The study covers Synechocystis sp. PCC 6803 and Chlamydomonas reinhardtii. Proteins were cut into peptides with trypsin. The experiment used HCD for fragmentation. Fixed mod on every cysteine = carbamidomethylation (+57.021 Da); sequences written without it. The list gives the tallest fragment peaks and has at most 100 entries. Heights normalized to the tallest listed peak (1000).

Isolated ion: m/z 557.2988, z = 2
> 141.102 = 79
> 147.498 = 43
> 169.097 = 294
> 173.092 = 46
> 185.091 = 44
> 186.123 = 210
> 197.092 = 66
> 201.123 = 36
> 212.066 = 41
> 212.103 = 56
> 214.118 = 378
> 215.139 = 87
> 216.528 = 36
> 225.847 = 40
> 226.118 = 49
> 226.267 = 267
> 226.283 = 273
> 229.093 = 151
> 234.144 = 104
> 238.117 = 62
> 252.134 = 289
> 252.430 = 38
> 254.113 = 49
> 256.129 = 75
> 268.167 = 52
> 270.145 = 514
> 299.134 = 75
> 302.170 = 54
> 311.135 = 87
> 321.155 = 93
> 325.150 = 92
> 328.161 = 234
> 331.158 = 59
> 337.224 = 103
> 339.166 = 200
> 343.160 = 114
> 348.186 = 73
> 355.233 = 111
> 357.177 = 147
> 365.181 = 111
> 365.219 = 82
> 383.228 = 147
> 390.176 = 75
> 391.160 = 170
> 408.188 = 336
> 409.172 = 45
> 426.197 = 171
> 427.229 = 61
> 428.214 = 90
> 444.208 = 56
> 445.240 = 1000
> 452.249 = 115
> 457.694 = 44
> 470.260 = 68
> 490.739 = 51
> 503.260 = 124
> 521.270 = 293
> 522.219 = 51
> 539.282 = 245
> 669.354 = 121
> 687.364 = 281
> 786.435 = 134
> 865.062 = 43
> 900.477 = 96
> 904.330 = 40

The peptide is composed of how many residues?
10 residues.

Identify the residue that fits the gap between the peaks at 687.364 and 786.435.
The residue matching the gap of 99.071 is valine (V), residue mass 99.068.

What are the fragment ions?
| m/z | ion |
|---|---|
| 234.144 | y2 |
| 348.186 | y3 |
| 445.240 | y4 |
| 687.364 | y6 |
| 786.435 | y7 |
| 900.477 | y8 |
| 214.118 | b2 |
| 328.161 | b3 |
| 427.229 | b4 |
| 669.354 | b6 |
| 331.158 | y3-17 |
| 428.214 | y4-17 |
| 197.092 | b2-17 |
| 311.135 | b3-17 |
| 186.123 | a2 |
| 299.134 | internal-PNS |
| 325.150 | internal-NVE-18 |
| 343.160 | internal-NVE |

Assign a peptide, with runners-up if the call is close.
VNNVEIPNSK 0.99

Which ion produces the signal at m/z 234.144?
It is y2 at m/z 234.144: the last 2 residues (SK), charge 1+.

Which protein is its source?
Uncharacterized protein (CHLRE_12g493950v5, A8JDP6, Chlamydomonas reinhardtii), residues 45 to 54.